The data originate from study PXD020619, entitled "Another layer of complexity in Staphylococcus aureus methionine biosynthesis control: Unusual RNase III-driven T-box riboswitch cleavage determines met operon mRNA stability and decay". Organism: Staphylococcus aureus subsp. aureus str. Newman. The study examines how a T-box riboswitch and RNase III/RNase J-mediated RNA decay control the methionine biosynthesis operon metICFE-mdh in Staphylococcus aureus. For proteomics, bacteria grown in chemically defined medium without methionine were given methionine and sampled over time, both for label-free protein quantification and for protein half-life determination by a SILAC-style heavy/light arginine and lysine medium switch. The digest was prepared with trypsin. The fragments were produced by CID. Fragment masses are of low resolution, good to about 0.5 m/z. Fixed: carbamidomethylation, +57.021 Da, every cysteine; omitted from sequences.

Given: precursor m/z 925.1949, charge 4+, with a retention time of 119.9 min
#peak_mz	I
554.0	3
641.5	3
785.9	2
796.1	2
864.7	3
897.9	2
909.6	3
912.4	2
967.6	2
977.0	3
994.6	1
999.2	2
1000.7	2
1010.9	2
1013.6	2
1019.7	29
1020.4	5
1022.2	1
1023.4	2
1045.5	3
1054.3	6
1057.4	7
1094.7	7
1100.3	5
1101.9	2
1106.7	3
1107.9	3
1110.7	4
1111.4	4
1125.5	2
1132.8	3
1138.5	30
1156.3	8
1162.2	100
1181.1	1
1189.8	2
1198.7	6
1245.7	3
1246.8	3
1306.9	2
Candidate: NVADQIGATTHVGNVLSSDTFYNADPTFNDAWKK at M+1 - 85%; alternatively another sequence or form - 15%
Elemental formula: C163H242N44O55; Intensity explained: 69%; Cleavages seen: 7 of 33; Protein match: Purine nucleoside phosphorylase DeoD-type (deoD, A0A0H3K9T7); Position in protein: 142-175; Species: Staphylococcus aureus; Measured neutral mass: 3696.750 Da (M+1 peak)
Annotation: 1162.2 y32^3+; 1138.5 y31^3+; 1019.7 y28^3+; 1156.3 y32-H2O^3+ or y32-NH3^3+; 1054.3 y18^2+; 1110.7 y19^2+; 554.0 y9^2+; 1106.7 y9; 1245.7 y22^2+; 641.5 b6